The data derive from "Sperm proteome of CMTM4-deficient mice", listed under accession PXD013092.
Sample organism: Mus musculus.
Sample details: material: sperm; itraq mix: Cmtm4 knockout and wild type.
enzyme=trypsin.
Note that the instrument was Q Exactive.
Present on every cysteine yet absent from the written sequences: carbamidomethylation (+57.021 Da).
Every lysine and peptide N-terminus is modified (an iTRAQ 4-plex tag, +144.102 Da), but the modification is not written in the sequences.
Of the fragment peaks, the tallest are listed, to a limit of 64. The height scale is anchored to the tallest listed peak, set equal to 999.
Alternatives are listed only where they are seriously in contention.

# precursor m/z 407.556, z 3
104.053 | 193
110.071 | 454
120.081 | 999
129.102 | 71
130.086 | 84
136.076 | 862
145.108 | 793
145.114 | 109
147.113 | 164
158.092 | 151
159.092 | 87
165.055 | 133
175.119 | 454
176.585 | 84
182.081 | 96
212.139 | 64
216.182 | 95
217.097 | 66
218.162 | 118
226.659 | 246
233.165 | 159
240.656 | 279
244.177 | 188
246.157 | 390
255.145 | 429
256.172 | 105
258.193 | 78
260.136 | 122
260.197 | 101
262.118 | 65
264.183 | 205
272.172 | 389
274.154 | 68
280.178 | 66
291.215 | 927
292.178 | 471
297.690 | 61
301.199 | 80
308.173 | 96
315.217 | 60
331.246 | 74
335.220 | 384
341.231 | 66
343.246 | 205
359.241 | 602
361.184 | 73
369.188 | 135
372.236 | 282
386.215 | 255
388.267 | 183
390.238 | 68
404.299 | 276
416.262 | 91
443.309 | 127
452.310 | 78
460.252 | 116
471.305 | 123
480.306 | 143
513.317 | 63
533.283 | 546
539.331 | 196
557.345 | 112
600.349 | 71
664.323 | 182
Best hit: TIPTMFNPR (firm, 99%)
Monoisotopic mass: 1219.6505 Da | Explained intensity: 43% | Backbone bonds with an ion: 7 of 8 | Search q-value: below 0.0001
Annotated peaks: 104.053 imm(M), 120.081 imm(F), 145.108 intact tag, 158.092 y1-NH3, 175.119 y1, 218.162 a1, 246.157 b1, 255.145 y2-NH3, 272.172 y2, 331.246 a2, 341.231 b2-H2O, 359.241 b2, 369.188 y3-NH3, 386.215 y3, 533.283 y4, 539.331 b4-H2O, 557.345 b4, 664.323 y5